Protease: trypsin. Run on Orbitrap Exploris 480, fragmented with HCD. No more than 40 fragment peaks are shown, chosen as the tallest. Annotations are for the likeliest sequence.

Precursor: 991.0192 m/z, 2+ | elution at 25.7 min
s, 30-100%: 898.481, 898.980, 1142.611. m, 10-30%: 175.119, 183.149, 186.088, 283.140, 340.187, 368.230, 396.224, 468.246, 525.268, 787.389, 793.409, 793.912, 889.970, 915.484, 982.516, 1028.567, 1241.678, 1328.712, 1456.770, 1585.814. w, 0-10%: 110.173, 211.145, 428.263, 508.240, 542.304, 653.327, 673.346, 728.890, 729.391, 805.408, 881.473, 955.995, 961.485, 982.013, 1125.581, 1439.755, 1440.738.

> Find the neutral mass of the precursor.
The expression (m/z − 1.00728) × 2 evaluates to 1980.024 Da.

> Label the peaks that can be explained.
y1 +R 175.119 | y4 +GPV 428.263 | y5 +N 542.304 | y6 +M 673.346 | y7 +N 787.389 | y8 +K 915.484 | y9 +L 1028.567 | y10 +N 1142.611 | y11 +V 1241.678 | y12 +S 1328.712 | y13 +Q 1456.770 | y13++ 728.890 | y14 +E 1585.814 | y14++ 793.409 | y16++ +PI 898.481 | b2 +AN 186.088 | b3 +P 283.140 | b4 +I 396.224 | b5 +E 525.268 | b6 +Q 653.327 | y10-NH3 1125.581 | y16-NH3++ 889.970 | b5-NH3 508.240 | a4 368.230 | prec-H2O++ 982.013 | int PI-CO 183.149 | int PI 211.145 | int PIE 340.187 | int PIEQ 468.246 | y13++ isotope 729.391 | y14++ isotope 793.912 | y16++ isotope 898.980

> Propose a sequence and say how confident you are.
ANPIEQSVNLKNMNGPVR
Certainty: 99%

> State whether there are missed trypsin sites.
1 missed, following K11.

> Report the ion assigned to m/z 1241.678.
That peak, m/z 1241.678, is y11: the last 11 residues (VNLKNMNGPVR), charge 1+.

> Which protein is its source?
alpha-L-fucosidase (Amuc_0392, B2UNB9), residues 663 to 680.

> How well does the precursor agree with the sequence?
Against the calculated m/z of 991.0178, the error is +1.4 ppm.